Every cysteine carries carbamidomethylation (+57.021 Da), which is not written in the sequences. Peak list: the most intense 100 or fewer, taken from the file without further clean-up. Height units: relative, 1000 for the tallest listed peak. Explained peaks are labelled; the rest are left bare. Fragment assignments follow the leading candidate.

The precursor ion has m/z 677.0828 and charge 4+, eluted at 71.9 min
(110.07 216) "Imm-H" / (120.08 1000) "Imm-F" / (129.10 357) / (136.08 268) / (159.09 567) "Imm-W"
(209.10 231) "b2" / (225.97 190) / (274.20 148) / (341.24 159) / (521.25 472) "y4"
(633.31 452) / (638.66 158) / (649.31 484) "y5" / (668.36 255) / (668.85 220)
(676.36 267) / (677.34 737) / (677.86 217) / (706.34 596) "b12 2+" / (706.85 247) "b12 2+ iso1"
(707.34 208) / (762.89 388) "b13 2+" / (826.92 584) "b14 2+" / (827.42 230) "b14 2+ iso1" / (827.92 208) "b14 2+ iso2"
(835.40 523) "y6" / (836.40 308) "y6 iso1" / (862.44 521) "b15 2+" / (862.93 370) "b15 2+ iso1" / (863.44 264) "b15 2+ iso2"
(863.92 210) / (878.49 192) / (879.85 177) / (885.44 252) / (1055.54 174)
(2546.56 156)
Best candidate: HAFQTTEAQHLFLQAFWQTMNR
Confidence: very likely
Chemical formula: C123H177N35O33S
Calculated mass: 2704.2969 Da
Error: +1.9 ppm
Bonds covered: 8 of 21
Source protein: Ribosomal RNA processing protein 1 homolog A (RRP1, P56182)
Protein's organism: Homo sapiens
Precursor neutral mass: 2704.302 Da
Peptide ends: one end was not made by the enzyme
Order not shown by the fragments: H1-A2, F3-F12, T19-R22

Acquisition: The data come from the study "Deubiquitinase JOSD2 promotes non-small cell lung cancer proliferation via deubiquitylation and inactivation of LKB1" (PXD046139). Derived from Homo sapiens. Digestion: trypsin. Mass spectrometer: Q Exactive Plus. Fragmentation method: HCD.